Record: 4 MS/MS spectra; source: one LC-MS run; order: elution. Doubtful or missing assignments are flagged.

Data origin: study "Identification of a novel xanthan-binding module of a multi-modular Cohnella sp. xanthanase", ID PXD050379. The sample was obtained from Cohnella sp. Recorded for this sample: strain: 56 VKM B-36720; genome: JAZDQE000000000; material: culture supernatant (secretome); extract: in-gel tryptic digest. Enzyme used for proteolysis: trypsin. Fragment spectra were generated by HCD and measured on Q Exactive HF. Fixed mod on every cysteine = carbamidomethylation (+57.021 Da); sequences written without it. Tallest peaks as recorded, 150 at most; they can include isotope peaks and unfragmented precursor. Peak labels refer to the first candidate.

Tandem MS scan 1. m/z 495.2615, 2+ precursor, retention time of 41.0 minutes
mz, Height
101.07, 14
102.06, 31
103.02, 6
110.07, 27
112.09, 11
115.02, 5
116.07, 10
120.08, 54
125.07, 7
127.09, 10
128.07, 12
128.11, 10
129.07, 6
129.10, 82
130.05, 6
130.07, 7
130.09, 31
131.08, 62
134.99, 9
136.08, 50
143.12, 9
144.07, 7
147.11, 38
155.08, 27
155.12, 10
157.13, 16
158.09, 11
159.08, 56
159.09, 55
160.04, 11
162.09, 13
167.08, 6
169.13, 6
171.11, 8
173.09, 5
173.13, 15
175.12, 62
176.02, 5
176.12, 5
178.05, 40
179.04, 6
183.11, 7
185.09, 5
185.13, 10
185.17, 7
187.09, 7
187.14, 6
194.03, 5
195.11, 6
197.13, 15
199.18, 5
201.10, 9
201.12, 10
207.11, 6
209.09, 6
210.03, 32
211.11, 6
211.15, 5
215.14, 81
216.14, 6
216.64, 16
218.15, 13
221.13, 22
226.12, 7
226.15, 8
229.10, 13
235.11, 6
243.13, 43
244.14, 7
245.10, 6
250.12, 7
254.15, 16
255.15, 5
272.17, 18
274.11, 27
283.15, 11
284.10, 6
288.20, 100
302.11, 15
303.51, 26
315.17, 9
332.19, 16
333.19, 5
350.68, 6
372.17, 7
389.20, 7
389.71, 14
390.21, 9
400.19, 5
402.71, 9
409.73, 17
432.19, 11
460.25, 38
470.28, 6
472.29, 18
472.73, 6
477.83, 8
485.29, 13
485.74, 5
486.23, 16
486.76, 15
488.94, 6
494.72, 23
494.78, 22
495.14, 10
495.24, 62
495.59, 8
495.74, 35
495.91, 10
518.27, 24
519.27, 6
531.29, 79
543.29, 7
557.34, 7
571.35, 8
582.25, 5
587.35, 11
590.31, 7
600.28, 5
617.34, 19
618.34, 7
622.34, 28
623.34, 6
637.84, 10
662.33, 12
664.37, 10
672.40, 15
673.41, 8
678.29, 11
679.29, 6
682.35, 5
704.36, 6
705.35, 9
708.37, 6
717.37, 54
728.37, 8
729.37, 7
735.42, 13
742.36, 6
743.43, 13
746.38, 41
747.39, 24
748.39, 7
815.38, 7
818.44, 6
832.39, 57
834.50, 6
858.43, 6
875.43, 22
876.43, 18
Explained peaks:
147.11 → y1+ +K
218.15 → y2+ +A
332.19 → y3+ +N
518.27 → y4+ +W
617.34 → y5+ +V
746.38 → y6+ +E
875.43 → y7+ +E
243.13 → b2+ +LE
372.17 → b3+ +E
129.10 → y1-H2O+
130.09 → y1-NH3+
201.12 → y2-NH3+
315.17 → y3-NH3+
728.37 → y6-H2O+
215.14 → a2+
102.06 → imm E
159.09 → imm W
216.14 → a2+ M+1
244.14 → b2+ M+1
519.27 → y4+ M+1
729.37 → y6-H2O+ M+1
747.39 → y6+ M+1
876.43 → y7+ M+1
Best candidate: LEEVWNAK with an M+1 precursor
Posterior probability: 0.99
Observed mass: 988.508 Da (M+1 peak)
Order taken from the database: none

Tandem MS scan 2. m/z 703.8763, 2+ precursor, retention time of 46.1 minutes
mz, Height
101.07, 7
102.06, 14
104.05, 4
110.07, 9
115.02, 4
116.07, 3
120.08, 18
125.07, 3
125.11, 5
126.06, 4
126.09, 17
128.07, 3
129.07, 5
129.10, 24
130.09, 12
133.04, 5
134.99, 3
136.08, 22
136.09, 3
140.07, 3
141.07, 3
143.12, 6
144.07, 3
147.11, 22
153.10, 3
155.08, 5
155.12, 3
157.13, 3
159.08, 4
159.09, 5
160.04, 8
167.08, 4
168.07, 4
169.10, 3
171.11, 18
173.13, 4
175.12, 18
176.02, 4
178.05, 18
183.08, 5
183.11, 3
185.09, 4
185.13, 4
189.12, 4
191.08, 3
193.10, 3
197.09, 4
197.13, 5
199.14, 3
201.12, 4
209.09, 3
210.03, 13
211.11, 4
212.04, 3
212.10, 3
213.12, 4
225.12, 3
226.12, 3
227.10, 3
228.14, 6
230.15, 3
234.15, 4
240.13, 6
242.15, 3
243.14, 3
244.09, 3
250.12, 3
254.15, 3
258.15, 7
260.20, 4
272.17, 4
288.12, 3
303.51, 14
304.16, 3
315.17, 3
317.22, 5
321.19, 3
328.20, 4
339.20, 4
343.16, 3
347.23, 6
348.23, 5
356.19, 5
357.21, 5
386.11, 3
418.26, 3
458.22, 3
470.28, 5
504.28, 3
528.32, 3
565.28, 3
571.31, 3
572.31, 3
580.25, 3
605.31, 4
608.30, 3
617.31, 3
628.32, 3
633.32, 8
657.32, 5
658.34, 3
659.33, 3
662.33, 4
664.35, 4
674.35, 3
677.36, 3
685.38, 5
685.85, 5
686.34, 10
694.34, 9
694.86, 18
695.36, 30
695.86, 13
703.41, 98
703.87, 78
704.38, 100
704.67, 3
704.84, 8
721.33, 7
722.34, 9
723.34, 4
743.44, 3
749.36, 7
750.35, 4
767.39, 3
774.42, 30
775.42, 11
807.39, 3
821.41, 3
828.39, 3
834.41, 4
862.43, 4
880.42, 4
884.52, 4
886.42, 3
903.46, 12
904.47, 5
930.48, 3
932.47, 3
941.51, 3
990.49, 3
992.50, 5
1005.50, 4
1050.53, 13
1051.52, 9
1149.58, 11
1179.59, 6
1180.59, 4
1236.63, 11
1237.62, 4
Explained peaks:
147.11 → y1+ +K
260.20 → y2+ +I
317.22 → y3+ +G
418.26 → y4+ +T
677.36 → y6+ +MQ
774.42 → y7+ +P
903.46 → y8+ +E
1050.53 → y9+ +F
1149.58 → y10+ +V
1236.63 → y11+ +S
171.11 → b1+ +[Acetyl]-K
258.15 → b2+ +S
357.21 → b3+ +V
504.28 → b4+ +F
633.32 → b5+ +E
129.10 → y1-H2O+
130.09 → y1-NH3+
528.32 → y5-H2O+
886.42 → y8-NH3+
240.13 → b2-H2O+
339.20 → b3-H2O+
565.28 → b10-H2O++
143.12 → a1+
230.15 → a2+
694.86 → p-H2O++
695.36 → p-NH3++
703.87 → p++
101.07 → imm Q
102.06 → imm E
104.05 → imm M
120.08 → imm F
695.86 → p-NH3++ M+1
704.38 → p++ M+1
775.42 → y7+ M+1
904.47 → y8+ M+1
Best candidate: [Acetyl]-KSVFEPMQTGIK
Posterior probability: 0.90
Observed mass: 1405.738 Da
Order taken from the database: M7-Q8

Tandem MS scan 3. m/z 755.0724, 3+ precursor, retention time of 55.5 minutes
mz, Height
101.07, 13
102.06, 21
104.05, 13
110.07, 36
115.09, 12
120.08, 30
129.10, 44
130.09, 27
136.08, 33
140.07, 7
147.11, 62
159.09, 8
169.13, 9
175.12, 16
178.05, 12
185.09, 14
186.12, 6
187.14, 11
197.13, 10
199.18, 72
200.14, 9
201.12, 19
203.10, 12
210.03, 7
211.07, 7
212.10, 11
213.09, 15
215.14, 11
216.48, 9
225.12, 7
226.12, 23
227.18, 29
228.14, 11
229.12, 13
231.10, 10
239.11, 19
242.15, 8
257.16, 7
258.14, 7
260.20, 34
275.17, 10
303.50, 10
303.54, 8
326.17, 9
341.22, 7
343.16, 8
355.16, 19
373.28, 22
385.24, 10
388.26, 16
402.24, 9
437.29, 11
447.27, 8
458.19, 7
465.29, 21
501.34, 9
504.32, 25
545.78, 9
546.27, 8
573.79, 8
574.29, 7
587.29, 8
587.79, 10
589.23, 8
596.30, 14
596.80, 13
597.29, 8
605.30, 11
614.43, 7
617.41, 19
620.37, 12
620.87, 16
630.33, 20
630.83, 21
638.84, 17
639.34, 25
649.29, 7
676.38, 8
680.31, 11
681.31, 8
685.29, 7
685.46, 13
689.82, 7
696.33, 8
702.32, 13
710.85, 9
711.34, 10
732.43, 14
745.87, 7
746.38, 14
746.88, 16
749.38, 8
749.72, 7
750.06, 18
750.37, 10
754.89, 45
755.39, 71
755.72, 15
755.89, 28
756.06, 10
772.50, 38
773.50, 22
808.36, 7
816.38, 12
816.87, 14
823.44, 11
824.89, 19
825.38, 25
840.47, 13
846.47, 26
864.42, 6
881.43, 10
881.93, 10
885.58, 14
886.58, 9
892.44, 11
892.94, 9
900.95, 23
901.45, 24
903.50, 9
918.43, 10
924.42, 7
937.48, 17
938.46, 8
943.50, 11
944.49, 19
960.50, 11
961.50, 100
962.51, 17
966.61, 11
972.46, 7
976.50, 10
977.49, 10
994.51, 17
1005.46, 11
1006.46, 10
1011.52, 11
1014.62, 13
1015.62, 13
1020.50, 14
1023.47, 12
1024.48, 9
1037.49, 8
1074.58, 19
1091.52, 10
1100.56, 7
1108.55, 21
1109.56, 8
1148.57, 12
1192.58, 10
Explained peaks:
147.11 → y1+ +K
275.17 → y2+ +Q
388.26 → y3+ +L
501.34 → y4+ +I
614.43 → y5+ +I
685.46 → y6+ +A
772.50 → y7+ +S
885.58 → y8+ +I
1014.62 → y9+ +E
231.10 → b2+ +ET
129.10 → y1-H2O+
130.09 → y1-NH3+
257.16 → y2-H2O+
258.14 → y2-NH3+
213.09 → b2-H2O+
326.17 → b3-H2O+
102.06 → a1+
203.10 → a2+
385.24 → ISAI internal
101.07 → imm Q
136.08 → imm Y
773.50 → y7+ M+1
886.58 → y8+ M+1
1015.62 → y9+ M+1
Best candidate: ETIED[Methyl]KTYSAPEISAIILQK
Posterior probability: 0.45
Lower-ranked matches: ETIE[Methyl]DKTYSAPEISAIILQK, 0.25; ETIEDK[Methyl]TYSAPEISAIILQK, 0.10; none of these, 0.20
Too few site-determining ions to place the modification firmly.
Observed mass: 2262.195 Da

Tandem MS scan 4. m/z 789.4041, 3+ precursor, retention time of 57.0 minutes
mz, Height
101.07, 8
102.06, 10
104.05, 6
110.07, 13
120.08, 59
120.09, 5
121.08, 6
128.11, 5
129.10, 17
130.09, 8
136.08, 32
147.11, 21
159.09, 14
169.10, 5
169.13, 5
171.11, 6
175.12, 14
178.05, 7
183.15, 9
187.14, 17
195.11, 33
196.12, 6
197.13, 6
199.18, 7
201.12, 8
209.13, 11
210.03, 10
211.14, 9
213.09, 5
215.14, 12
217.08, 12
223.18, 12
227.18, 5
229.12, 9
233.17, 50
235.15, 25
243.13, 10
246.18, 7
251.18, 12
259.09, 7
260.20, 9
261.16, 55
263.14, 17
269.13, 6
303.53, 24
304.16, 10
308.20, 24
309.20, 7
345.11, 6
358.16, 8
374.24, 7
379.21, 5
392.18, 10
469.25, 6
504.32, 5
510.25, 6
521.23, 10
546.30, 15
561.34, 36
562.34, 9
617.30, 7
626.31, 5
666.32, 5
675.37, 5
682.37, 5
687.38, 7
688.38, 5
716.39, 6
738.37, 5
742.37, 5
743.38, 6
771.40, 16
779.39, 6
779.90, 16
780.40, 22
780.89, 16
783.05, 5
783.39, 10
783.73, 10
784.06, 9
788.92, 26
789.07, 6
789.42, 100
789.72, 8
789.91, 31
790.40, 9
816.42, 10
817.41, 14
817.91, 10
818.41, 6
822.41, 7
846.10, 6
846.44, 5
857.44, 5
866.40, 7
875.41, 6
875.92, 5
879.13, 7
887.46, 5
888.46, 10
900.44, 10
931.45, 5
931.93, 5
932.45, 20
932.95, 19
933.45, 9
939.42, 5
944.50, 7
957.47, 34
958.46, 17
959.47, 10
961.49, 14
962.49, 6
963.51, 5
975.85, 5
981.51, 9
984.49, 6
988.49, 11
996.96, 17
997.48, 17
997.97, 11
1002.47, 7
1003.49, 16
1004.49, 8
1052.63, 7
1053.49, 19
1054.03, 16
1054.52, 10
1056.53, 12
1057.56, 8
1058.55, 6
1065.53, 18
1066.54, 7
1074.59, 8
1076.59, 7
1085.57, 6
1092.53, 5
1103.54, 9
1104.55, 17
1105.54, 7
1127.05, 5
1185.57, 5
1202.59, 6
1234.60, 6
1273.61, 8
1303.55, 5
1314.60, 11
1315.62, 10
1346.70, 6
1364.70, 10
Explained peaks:
147.11 → y1+ +K
246.18 → y2+ +V
197.13 → y3++ +F
561.34 → y5+ +PA
1065.53 → y9+
1202.59 → y10+ +H
1273.61 → y11+ +A
817.41 → y14++ +GW[Trp->Kynurenin]I
932.45 → y16++ +TE
996.96 → y17++ +E
1053.49 → y18++ +I
1127.05 → y19++ +F
261.16 → b2+ +LF
374.24 → b3+ +I
129.10 → y1-H2O+
130.09 → y1-NH3+
1185.57 → y10-NH3+
779.90 → y13-H2O++
233.17 → a2+
783.39 → p-H2O+++
102.06 → imm E
110.07 → imm H
120.08 → imm F
136.08 → imm Y
159.09 → imm W
121.08 → imm F M+1
562.34 → y5+ M+1
780.40 → y13-H2O++ M+1
780.89 → y13-H2O++ M+2
783.73 → p-H2O+++ M+1
784.06 → p-H2O+++ M+2
817.91 → y14++ M+1
818.41 → y14++ M+2
932.95 → y16++ M+1
933.45 → y16++ M+2
1066.54 → y9+ M+1
Best candidate: LFIETEGW[Trp->Kynurenin]IAHPYEDPAFVK
Posterior probability: 0.85
Lower-ranked matches: none of these, 0.15
Observed mass: 2365.190 Da
Order taken from the database: T5-E6, G7-I9, P12-D15, P16-A17